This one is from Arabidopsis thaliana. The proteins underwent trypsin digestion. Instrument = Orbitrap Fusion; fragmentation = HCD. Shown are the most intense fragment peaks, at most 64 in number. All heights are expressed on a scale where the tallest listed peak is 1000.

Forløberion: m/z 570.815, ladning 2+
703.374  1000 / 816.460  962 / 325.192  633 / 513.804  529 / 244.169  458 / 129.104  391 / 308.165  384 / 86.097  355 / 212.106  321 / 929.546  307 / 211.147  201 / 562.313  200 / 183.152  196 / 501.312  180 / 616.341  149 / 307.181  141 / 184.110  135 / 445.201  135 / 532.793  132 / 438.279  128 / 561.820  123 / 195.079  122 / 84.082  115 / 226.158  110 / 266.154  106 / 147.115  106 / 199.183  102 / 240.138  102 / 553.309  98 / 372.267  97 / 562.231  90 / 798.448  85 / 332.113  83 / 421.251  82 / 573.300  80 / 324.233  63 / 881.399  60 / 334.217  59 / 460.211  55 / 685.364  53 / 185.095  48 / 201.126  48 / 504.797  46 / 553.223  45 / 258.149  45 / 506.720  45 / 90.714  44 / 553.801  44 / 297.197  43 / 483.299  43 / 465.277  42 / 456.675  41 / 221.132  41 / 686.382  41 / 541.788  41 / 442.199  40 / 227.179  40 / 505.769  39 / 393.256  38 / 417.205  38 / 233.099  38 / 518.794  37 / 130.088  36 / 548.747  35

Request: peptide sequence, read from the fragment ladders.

The precursor ion at m/z 570.815 carries charge 2+, so its neutral mass is 1139.615 Da.

y-ion ladder, read starting at the C-terminus, from H2O plus a proton (19.018):
y1 147.115: +128.097 = K
y2 244.169: +97.054 = P
y3 372.267: +128.098 = K
y4 501.312: +129.045 = E
y5 616.341: +115.029 = D
y6 703.374: +87.033 = S
y7 816.460: +113.086 = L/I
y8 929.546: +113.086 = L/I
MH+ - last y ion: 211.08 = a gap that could be N + P

Stepping through the b ions from the N-terminus, beginning from a proton (1.007):
b2 212.106: +211.099 = a gap that could be N + P
b3 325.192: +113.086 = L/I
b4 438.279: +113.087 = L/I

These steps get as far as [211.099]LLSDEKPK, leaving the gaps open. L is written for L/I.

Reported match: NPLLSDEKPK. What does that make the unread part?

211.099: NP, 211.096 by calculation
Calculated mass 1139.619 Da; observed 1139.615 Da.

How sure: 0.99
Peak identities: 703.374 [y6], 816.460 [y7], 325.192 [b3], 513.804 [y9^2+], 244.169 [y2], 129.104 [y1-18], 308.165 [b3-17], 86.097 [immonium L/I], 212.106 [b2], 929.546 [y8], 211.147 [internal PL], 562.313 [p-17^2+], 183.152 [internal PL-28], 501.312 [y4], 616.341 [y5], 307.181 [b3-18], 184.110 [a2], 445.201 [internal LSDE], 438.279 [b4], 561.820 [p-18^2+], 195.079 [b2-17], 84.082 [immonium K-17], 226.158 [y2-18], 147.115 [y1], 199.183 [internal LL-28], 240.138 [internal EK-18], 372.267 [y3], 798.448 [y7-18], 332.113 [internal SDE], 421.251 [b4-17], 324.233 [internal PLL], 460.211 [internal SDEK], 685.364 [y6-18], 201.126 [internal LS], 504.797 [y9-18^2+], 258.149 [internal EK], 297.197 [a3], 483.299 [y4-18], 465.277 [y8^2+], 227.179 [internal LL], 130.088 [y1-17]